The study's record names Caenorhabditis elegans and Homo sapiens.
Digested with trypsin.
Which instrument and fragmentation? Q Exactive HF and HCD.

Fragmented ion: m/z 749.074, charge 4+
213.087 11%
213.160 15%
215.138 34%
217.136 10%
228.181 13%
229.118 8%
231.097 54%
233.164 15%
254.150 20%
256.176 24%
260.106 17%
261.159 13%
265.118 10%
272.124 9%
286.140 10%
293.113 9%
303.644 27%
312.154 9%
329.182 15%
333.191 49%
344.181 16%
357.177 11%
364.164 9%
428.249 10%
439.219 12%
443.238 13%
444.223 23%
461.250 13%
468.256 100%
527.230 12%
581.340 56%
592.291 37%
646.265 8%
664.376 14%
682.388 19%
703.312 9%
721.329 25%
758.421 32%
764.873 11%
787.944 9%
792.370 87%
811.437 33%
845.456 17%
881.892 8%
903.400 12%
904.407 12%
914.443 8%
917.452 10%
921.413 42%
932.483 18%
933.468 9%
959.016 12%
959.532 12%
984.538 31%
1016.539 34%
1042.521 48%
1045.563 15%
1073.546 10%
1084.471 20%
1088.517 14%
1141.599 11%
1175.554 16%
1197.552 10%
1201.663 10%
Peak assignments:
y2: 333.191
y3: 461.250
y4: 592.291
y5: 721.329
y6: 792.370
y7: 921.413
y8: 1084.471
b2: 256.176
b4: 468.256
b5: 581.340
b6: 682.388
b7: 811.437
b8: 914.443
b13²⁺: 764.873
b15²⁺: 881.892
y3-H2O: 443.238
y3-NH3: 444.223
y7-H2O: 903.400
b6-H2O: 664.376
a2: 228.181
PD internal: 213.087
IT internal: 215.138
DI internal: 229.118
TE internal: 231.097
MQ internal: 260.106
YE-CO internal: 265.118
YE internal: 293.113
VPD internal: 312.154
ITE internal: 344.181
y7-H2O isotope: 904.407
Top candidate: RVPDITECKEEDIMCM(+15.99)YEAEMQWK
Estimated probability: 90%
Close rivals: RVPDITECKEEDIM(+15.99)CMYEAEMQWK [10%]
The doubt is over which residue is modified.
Intensity explained: 60% | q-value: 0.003 | Protein's organism: Homo sapiens | Measured neutral mass: 2992.267 Da